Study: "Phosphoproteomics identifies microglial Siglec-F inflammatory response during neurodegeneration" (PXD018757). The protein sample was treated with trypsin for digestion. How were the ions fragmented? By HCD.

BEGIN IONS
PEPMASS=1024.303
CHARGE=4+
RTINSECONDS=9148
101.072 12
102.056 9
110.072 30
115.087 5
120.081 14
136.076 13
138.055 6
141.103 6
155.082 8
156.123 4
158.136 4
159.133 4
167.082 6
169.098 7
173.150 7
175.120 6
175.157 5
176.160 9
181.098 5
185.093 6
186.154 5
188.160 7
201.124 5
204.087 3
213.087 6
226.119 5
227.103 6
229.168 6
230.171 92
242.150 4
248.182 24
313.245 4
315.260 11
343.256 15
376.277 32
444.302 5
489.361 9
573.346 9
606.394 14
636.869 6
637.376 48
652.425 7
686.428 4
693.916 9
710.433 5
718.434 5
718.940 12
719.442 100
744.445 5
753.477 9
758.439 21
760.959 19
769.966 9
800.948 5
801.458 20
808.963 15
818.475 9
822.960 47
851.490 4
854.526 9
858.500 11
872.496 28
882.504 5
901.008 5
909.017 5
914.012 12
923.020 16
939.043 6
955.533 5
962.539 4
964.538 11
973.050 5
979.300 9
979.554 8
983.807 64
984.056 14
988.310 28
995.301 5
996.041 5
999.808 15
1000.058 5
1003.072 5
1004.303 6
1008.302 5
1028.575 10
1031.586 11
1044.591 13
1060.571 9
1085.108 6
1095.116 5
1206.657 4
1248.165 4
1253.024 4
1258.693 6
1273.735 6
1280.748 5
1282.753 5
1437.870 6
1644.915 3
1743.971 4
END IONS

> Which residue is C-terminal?
Lysine, written K.

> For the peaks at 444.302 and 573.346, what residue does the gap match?
The separation is 129.044, consistent with glutamate (E) at residue mass 129.043.

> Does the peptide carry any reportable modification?
Yes, the peptide is modified: a TMT 6/10/11-plex tag on the N-terminus, a TMT 6/10/11-plex tag on K6, oxidation on M13, phosphorylation on T18, a TMT 6/10/11-plex tag on K21 and a TMT 6/10/11-plex tag on K26.

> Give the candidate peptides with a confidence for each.
(+229.16)-ITELDK(+229.16)DLEEVTM(+15.99)QLQDT(+79.97)PEK(+229.16)TTYIK(+229.16) - 99%

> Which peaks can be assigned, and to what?
  101.072 imm Q
  102.056 imm E
  136.076 imm Y
  201.124 int VT
  227.103 int PE
  230.171 tag ion
  242.150 int QL
  315.260 a1
  343.256 b1
  376.277 y1
  444.302 b2
  489.361 y2
  573.346 b3
  606.394 y6 2+
  637.376 b7 2+
  652.425 y3
  686.428 b4
  693.916 b8 2+
  710.433 y8-H2O 2+
  719.442 y8 2+
  753.477 y4
  758.439 b9 2+
  760.959 y9-H3PO4 2+
  800.948 y9-H2O 2+
  801.458 b5
  818.475 y10-H3PO4 2+
  822.960 b10 2+
  854.526 y5
  872.496 b11 2+
  882.504 y11-H3PO4 2+
  914.012 b12-H2O 2+
  923.020 b12 2+
  939.043 y12-H3PO4 2+
  999.808 precursor-H3PO4 4+
  1000.058 precursor-H3PO4 4+ isotope
  1003.072 y13-H3PO4 2+
  1008.302 precursor-CH4SO 4+
  1060.571 b14 2+
  1273.735 b7
  1437.870 y8
  1644.915 b10
  1743.971 b11

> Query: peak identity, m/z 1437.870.
What appears at m/z 1437.870 is y8, namely the last 8 residues (PEKTTYIK), charge 1+.

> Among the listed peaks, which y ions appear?
y1, y2, y3, y4, y5, y6 and y8.

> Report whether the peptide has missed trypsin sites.
Yes; the enzyme missed 2, after K6 and K21.

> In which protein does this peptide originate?
Gamma-aminobutyric acid type B receptor subunit 2 (Gabbr2, Q80T41), residues 801 to 826.